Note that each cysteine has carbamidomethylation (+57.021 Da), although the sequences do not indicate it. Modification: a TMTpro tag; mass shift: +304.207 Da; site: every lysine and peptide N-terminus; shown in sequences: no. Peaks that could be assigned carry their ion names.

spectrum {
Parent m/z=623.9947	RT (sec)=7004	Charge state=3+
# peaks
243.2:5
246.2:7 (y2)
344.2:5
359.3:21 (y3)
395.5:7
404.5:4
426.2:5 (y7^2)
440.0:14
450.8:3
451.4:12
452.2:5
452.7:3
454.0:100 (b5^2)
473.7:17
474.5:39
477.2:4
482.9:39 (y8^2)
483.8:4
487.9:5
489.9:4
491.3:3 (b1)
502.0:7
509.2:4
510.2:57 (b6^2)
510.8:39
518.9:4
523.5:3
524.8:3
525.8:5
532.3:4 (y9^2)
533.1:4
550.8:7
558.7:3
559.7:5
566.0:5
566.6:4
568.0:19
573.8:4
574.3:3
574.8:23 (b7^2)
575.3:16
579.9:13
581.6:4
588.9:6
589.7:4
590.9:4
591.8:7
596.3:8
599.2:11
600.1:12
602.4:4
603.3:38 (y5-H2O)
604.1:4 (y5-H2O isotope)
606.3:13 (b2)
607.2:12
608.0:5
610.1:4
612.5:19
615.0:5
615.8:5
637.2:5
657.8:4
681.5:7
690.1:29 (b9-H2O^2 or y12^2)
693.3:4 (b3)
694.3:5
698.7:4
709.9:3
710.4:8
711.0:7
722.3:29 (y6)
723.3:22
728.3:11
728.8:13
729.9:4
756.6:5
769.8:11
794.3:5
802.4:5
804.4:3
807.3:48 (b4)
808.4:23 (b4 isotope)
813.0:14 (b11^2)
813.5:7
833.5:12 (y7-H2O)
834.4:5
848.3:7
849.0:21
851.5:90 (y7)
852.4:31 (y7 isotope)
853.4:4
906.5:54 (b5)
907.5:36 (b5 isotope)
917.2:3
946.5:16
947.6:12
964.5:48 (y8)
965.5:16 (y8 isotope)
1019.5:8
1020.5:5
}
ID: WDSNVIETFDIAR
Confidence in the match: confident, 99%
Calculated mass: 1868.9593 Da; Precursor mass error: +1.6 ppm; Explained intensity: 56%; Backbone bonds with an ion: 9 of 12; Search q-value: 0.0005; Source protein: START domain-containing protein 10 (Stard10, Q9JMD3); Protein's organism: Mus musculus

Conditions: organism=Mus musculus. The sample: material: retina; mixed conditions: nine mouse strains at 4, 12 and 18 months, both sexes, plus pooled carrier channel. Proteolytic enzyme: trypsin. Fragmentation by CID; spectra measured on Orbitrap Eclipse. Fragments were measured at unit resolution, so match them within 0.5 m/z.